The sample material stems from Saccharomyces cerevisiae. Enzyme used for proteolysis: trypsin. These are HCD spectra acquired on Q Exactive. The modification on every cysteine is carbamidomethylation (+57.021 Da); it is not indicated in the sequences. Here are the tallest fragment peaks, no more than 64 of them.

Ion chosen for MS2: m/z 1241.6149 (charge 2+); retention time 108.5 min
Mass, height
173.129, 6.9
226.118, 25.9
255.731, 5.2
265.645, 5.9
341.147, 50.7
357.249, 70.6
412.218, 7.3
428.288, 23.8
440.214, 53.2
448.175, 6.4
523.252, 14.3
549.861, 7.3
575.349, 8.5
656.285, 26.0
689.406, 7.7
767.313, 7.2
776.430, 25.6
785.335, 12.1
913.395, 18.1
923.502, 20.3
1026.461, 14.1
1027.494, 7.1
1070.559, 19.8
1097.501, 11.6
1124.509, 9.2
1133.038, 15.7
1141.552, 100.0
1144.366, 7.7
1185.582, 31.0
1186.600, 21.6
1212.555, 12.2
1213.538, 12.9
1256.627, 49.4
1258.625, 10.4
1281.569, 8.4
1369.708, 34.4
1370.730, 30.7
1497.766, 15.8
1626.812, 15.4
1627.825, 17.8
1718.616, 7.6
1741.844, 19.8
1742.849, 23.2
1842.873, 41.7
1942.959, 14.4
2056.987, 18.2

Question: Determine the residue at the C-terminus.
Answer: Lysine, K.

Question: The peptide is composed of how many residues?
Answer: 22 residues.

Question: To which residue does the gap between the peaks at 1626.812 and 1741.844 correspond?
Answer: The separation is 115.032, consistent with aspartate (D) at residue mass 115.027.

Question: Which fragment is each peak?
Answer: 173.129 a2 | 226.118 PQ internal | 341.147 PQD internal | 357.249 y3 | 428.288 y4 | 440.214 PQDV internal | 523.252 b5-H2O | 575.349 y5 | 656.285 PQDVTD internal | 689.406 y6 | 776.430 y7 | 923.502 y8 | 1070.559 y9 | 1133.038 y20-NH3^2+ | 1141.552 y20^2+ | 1185.582 y10 | 1256.627 y11 | 1369.708 y12 | 1497.766 y13 | 1626.812 y14 | 1627.825 y14 M+1 | 1741.844 y15 | 1742.849 y15 M+1 | 1842.873 y16 | 2056.987 y18

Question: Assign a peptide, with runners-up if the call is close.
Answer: SIPQDVTDEQLADFFSNFAPIK
Confidence in the match: 99%

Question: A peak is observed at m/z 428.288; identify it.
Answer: Ion y4 is the peak at m/z 428.288: the last 4 residues (APIK), charge 1+.

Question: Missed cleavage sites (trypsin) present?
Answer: No.

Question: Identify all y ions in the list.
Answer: y3, y4, y5, y6, y7, y8, y9, y10, y11, y12, y13, y14, y15, y16, y18 and y20.